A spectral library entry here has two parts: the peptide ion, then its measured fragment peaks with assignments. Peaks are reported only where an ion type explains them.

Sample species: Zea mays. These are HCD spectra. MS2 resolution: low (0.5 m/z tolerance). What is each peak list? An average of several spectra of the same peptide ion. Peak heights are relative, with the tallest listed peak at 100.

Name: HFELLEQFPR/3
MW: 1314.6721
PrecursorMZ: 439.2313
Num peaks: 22
136.6 9 y2^2
175.1 49 y1
254.2 5 y2-H2O
257.2 32 a2
272.2 66 y2
285.2 77 b2
396.2 99 b3-H2O
397.2 14 b3-H2O+i
402.2 10 y3-NH3
414.2 66 b3
415.2 12 b3+i
419.3 50 y3
420.3 8 y3+i
499.3 24 a4
527.3 100 b4
528.3 19 b4+i
547.4 75 y4
548.4 16 y4+i
640.4 26 b5
676.4 52 y5
677.4 12 y5+i
769.4 7 b6
Match confidence: 0.99

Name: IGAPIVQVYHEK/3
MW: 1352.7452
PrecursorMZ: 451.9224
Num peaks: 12
147.1 15 y1
413.3 53 y3
462.5 4 b9-H2O^2
551.4 4 b6
557.0 45 y9^2
576.4 46 y4
592.4 3 y10^2
658.4 6 y5-NH3
675.4 42 y5
902.6 100 y7
998.6 4 y8-NH3
1112.7 8 y9
Match confidence: 0.99

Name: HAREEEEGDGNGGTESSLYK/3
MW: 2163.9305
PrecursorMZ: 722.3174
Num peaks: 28
147.2 26 y1
310.2 39 y2
441.4 55 b7^2
469.9 38 b8^2
510.5 17 y4
527.4 100 b9^2
556.0 66 b10^2
597.4 29 y5
632.5 16 b12-H2O^2
641.6 34 b12^2
670.2 16 b13^2
716.7 77 parent-H2O^3
726.5 22 y6
752.5 21 b6
776.1 14 b15-H2O^2
819.7 17 b16-H2O^2
827.5 19 y7
881.6 19 b7
884.5 30 y8
938.6 16 b8
941.6 60 y9
942.6 23 y9+i
1014.8 13 y19^2
1053.5 32 b9
1054.5 17 b9+i
1110.5 21 b10
1112.6 29 y11
1224.6 24 b11
Match confidence: 0.99

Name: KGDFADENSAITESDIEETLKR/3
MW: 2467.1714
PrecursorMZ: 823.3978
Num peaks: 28
120.1 94 immonium F
175.1 68 y1
509.3 27 b10-H2O^2
517.3 35 y4
545.7 31 y9^2
625.1 30 b12^2
646.4 55 y5
661.3 37 y11^2
717.5 23 y12^2
775.4 82 y6
776.3 28 y6+i
888.5 62 y7
889.4 23 y7+i
946.4 31 b9-H2O
964.4 47 b9
965.4 26 b9+i
976.5 35 b18^2
1003.5 42 y8
1004.5 29 y8+i
1035.4 91 b10
1036.3 38 b10+i
1090.5 100 y9
1091.4 41 y9+i
1142.4 51 y20^2
1219.6 55 y10
1220.5 39 y10+i
1320.6 88 y11
1321.6 45 y11+i
Match confidence: 0.99